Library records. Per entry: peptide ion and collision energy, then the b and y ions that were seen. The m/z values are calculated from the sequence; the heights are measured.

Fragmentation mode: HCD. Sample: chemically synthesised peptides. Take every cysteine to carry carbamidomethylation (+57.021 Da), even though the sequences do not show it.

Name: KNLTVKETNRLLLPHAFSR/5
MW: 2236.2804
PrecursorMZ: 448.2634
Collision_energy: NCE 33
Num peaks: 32
175.12 424 y1
240.63 21 y4++
243.15 27 b2
262.15 228 y2
309.16 198 y5++
356.23 45 b3
357.69 485 y6++
395.56 20 b10+++
409.22 490 y3
433.26 59 b11+++
441.93 24 y11+++
457.28 81 b4
470.95 105 b12+++
475.61 155 y12+++
480.26 999 y4
508.65 71 b13+++
518.62 303 y13+++
527.31 31 y9++
556.35 45 b5
561.32 258 y14+++
594.34 69 y15+++
617.32 230 y5
628.03 60 y16+++
649.38 31 b11++
662.39 26 y11++
705.92 112 b12++
712.91 77 y12++
714.37 308 y6
762.47 70 b13++
777.43 122 y13++
827.45 21 y7
841.48 108 y14++

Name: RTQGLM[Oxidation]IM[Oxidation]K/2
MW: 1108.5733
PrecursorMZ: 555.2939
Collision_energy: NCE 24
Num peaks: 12
147.11 733 y1
294.15 803 y2
352.18 396 b6++
386.21 170 b3
407.23 327 y3
408.72 311 b7++
482.24 753 b8++
554.27 215 y4
703.36 717 b6
816.44 996 b7
953.48 139 y8
963.48 999 b8

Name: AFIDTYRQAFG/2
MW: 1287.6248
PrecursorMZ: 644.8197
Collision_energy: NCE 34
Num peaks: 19
219.11 869 b2
223.11 280 y2
294.14 8 y3
332.20 54 b3
422.20 17 y4
434.22 8 b7++
447.22 29 b4
498.25 23 b8++
533.77 12 b9++
548.27 10 b5
578.30 129 y5
741.37 228 y6
842.42 534 y7
867.44 79 b7
957.44 999 y8
995.49 135 b8
1066.53 190 b9
1070.53 548 y9
1217.59 10 y10

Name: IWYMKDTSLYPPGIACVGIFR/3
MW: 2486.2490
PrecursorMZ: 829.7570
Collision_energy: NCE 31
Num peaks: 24
175.12 20 y1
300.17 68 b2
322.19 14 y2
376.20 5 y6++
435.27 5 y3
463.23 47 b3
492.29 28 y4
545.30 195 y10++
591.36 20 y5
593.82 999 y11++
675.36 9 y12++
722.37 9 b5
751.39 40 y6
822.43 99 y7
837.40 17 b6
935.51 19 y8
938.44 6 b7
992.53 57 y9
1025.48 21 b8
1089.59 234 y10
1138.56 46 b9
1186.64 150 y11
1301.62 46 b10
1349.70 9 y12

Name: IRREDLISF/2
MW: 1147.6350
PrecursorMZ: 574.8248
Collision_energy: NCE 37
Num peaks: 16
166.09 120 y1
253.12 139 y2
270.19 7 b2
278.17 31 b4++
335.69 999 b5++
366.20 2 y3
392.23 152 b6++
426.29 15 b3
448.77 86 b7++
492.29 59 b8++
518.28 9 y8++
555.34 6 b4
670.36 24 b5
783.45 15 b6
896.53 5 b7
1035.56 2 y8

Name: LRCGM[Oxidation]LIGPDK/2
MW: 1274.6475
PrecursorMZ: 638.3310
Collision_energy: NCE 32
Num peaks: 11
147.11 402 y1
262.14 103 y2
359.19 393 y3
416.21 999 y4
529.30 139 y5
634.28 94 b5
747.36 220 b6
860.45 365 b7
917.47 338 b8
1006.47 145 y9
1129.55 191 b10

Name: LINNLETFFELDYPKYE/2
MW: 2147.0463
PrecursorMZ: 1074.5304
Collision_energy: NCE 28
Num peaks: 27
227.18 174 b2
311.12 80 y2
341.22 145 b3
439.22 119 y3
455.26 295 b4
536.27 999 y4
568.35 249 b5
697.39 85 b6
699.33 381 y5
814.36 189 y6
927.45 199 y7
945.50 46 b8
961.45 17 y15++
1001.00 14 b16++
1056.49 202 y8
1092.57 30 b9
1203.56 289 y9
1221.61 37 b10
1334.70 20 b11
1350.63 200 y10
1449.73 50 b12
1451.67 337 y11
1580.72 360 y12
1612.79 14 b13
1693.80 74 y13
1807.84 42 y14
1921.89 62 y15

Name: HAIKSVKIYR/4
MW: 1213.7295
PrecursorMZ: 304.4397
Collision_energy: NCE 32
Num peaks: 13
175.12 999 y1
209.10 660 b2
269.16 39 b5++
290.18 51 y4++
322.19 104 b3
336.22 83 y8+++
338.18 490 y2
383.23 69 y6++
451.27 377 y3
537.31 15 b5
579.36 309 y4
678.43 19 y5
765.46 46 y6